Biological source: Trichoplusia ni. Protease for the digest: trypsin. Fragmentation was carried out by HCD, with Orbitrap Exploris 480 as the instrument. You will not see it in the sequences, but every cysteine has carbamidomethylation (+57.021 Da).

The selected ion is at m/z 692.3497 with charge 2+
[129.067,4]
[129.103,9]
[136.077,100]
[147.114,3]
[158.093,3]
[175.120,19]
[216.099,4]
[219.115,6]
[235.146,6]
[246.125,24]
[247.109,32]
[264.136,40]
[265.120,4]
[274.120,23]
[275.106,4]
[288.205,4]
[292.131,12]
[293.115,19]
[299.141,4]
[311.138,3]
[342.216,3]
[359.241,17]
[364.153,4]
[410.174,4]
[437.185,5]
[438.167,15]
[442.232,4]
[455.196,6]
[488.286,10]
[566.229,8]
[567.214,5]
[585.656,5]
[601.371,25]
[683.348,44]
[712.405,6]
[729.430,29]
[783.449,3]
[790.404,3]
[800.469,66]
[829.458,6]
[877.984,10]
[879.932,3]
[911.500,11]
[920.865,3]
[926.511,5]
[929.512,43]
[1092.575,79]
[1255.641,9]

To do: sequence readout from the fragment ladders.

The precursor appears at m/z 692.3497 with charge 2+; its neutral mass is 1382.685 Da.

y ladder, read from the C-terminal end, beginning with water plus a proton (19.018):
y1 175.120: +156.102 = R
y2 288.205: +113.085 = L/I
y3 359.241: +71.036 = A
y4 488.286: +129.045 = E
y5 601.371: +113.085 = L/I
y6 729.430: +128.059 = Q
y7 800.469: +71.039 = A
y8 929.512: +129.043 = E
y9 1092.575: +163.063 = Y
y10 1255.641: +163.066 = Y
Remaining mass between the last y ion and MH+: 128.05 = Q

b series, read from the N-terminus, starting from a proton (1.007):
b2 292.131: +291.124 = perhaps Q + Y (order unknown)
b3 455.196: +163.065 = Y

Answer: the peptide is QYYEAQLEALR, with calculated mass 1382.683 Da. These steps cannot tell L from I.

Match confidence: high
Labelled peaks:
m/z 136.08: imm. Y
m/z 1092.58: y9
m/z 800.47: y7
m/z 683.35: precursor-18^2
m/z 929.51: y8
m/z 264.14: a2
m/z 729.43: y6
m/z 601.37: y5
m/z 274.12: b2-18
m/z 175.12: y1
m/z 293.12: internal-YE
m/z 359.24: y3
m/z 438.17: b3-17
m/z 292.13: b2
m/z 911.50: y8-18
m/z 488.29: y4
m/z 1255.64: y10
m/z 566.23: b4-18
m/z 712.41: y6-17
m/z 455.20: b3
m/z 567.21: b4-17
m/z 437.19: b3-18
m/z 265.12: internal-YE-28
m/z 442.23: internal-EAQL
m/z 275.11: b2-17
m/z 364.15: internal-YEA
m/z 288.21: y2
m/z 158.09: y1-17
m/z 342.22: y3-17